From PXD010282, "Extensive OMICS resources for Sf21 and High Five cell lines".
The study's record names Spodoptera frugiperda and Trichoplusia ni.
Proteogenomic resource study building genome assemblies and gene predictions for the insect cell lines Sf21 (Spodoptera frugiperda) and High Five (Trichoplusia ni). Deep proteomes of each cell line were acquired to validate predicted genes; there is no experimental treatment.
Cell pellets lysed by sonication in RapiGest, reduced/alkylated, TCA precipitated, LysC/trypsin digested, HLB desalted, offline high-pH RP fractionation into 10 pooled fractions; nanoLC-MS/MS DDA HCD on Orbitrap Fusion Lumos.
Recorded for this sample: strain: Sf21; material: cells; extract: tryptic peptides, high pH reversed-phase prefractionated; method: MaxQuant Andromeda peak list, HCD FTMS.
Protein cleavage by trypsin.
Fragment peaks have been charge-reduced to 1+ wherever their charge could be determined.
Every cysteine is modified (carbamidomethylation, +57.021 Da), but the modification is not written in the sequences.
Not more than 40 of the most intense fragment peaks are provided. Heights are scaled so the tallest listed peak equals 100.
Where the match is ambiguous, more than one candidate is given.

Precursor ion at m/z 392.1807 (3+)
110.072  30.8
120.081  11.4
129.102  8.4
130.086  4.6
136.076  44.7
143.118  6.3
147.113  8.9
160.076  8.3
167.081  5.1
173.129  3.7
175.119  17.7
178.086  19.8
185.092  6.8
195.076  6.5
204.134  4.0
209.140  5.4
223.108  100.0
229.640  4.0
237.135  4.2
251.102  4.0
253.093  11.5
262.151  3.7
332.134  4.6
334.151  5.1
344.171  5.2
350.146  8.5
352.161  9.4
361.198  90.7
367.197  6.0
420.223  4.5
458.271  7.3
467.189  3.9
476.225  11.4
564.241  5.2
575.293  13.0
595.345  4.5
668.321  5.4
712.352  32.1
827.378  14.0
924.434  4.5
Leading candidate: SYPDHVDWR
Chance of being right: 0.99
Mods: none
Molecular formula: C53H71N15O16
Precursor error: -0.0 ppm
Intensity explained: 75%
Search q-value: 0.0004
Neutral mass: 1173.520 Da
Stretches of unproven order: S1-Y2
Marked peaks: {"y1+": 175.119, "y2+": 361.198, "y3+": 476.225, "y4+": 575.293, "y5+": 712.352, "y6+": 827.378, "y7+": 924.434, "b2+": 251.102, "y2-NH3+": 344.171, "a2+": 223.108, "HV-CO internal": 209.140, "HV internal": 237.135, "DH internal": 253.093, "PDH internal": 350.146, "DHV internal": 352.161, "DHVD internal": 467.189, "PDHVD internal": 564.241, "immonium H": 110.072, "immonium Y": 136.076}